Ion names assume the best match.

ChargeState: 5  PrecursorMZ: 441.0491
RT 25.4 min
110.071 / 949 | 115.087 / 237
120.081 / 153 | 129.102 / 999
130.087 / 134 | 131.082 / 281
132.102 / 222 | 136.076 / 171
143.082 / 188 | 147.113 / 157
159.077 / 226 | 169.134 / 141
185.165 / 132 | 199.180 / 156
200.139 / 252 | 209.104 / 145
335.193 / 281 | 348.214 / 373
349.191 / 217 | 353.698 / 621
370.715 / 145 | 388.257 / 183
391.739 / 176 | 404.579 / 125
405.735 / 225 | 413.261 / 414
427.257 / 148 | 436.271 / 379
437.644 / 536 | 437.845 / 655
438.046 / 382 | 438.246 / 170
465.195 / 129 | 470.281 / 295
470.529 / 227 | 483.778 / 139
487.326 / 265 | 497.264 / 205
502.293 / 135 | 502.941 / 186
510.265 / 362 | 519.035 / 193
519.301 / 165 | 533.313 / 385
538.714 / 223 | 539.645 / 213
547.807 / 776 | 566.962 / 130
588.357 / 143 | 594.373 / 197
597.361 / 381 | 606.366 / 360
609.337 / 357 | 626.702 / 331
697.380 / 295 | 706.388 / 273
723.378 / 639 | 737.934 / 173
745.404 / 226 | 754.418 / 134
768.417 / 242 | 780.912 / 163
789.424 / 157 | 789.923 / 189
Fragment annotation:
- y1, 147.11
- y3, 388.26
- y4, 487.33
- y6^2, 348.21
- y7^2, 405.74
- y13^3, 502.29
- b2^2, 129.10
- b5, 697.38
- b5^2, 349.19
- b12^3, 502.94
- b13^2, 789.42
- y1-NH3, 130.09
- b12-NH3^2, 745.40
- b13-NH3^2, 780.91
- p-NH3^5, 437.64
- immonium H, 110.07
- immonium Y, 136.08
- p-NH3^5 iso1, 437.85
- p-NH3^5 iso2, 438.05
- p-NH3^5 iso3, 438.25
- b13^2 iso1, 789.92
Match: KKNYYKRIEPADAHVLQK
Estimated probability: 90%
Modified residues: none
Error: -1.2 ppm
Intensity explained: 38%
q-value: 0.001
From protein: N-alpha-acetyltransferase 50 (NAA50, Q9GZZ1)
Species: Homo sapiens
Measured neutral mass: 2200.209 Da

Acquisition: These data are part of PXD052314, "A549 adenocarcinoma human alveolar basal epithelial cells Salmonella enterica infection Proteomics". Species listed for the study: Escherichia coli and Homo sapiens. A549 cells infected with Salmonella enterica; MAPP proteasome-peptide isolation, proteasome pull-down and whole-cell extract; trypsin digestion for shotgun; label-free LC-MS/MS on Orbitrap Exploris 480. Sample conditions: strain: A549; material: cells. Sample preparation did not include digestion with a protease. Data were collected with HCD fragmentation on Orbitrap Exploris 480.